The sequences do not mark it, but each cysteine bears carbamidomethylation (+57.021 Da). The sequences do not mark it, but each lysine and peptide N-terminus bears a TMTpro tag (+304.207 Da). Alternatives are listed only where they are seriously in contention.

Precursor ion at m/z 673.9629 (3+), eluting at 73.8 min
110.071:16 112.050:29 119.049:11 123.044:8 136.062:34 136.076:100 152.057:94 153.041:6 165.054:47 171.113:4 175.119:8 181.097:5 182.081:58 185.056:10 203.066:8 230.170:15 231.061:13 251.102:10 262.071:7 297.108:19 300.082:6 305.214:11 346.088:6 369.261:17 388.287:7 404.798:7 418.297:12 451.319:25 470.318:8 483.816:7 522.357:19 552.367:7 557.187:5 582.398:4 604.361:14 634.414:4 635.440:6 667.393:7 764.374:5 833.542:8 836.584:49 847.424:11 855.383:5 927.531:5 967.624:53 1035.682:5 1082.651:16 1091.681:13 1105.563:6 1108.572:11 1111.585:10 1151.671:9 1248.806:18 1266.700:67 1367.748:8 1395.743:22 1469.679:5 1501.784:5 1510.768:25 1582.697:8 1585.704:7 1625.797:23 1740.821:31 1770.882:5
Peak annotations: y1 182.081, y2 297.108, b1 2+ 369.261, b2 836.584, b3 967.624, b4 1082.651, b5-H3PO4 1151.671, b6-H3PO4 1266.700, b7-H3PO4 1395.743, b8-H3PO4 1510.768, b9-H3PO4 1625.797, b10-H3PO4 1740.821, internal-DD-CO 203.066, internal-DD 231.061, internal-DDD 346.088, imm. Y 136.076, whole tag 305.214
Peptide matches:
1) KVMDS[+79.9663]DEDDDY | confident, 99%
Modified residues: phosphorylation on S5; Calculated monoisotopic mass: 2018.8677 Da; Share of listed intensity explained: 48%; Backbone bonds with an ion: 6 of 10; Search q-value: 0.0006; Order taken from the database: S5-D9

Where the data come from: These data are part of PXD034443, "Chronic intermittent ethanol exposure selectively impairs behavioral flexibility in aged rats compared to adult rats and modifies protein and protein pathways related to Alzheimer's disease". The origin of the sample is Rattus norvegicus. Experimental condition: material: hippocampus; time: young adult (8 weeks old at start); extract: phosphopeptide enrichment; tmt mix: ethanol gavage and water gavage rats; fraction: 10. The proteins underwent trypsin digestion. The instrument in this experiment was Q Exactive HF.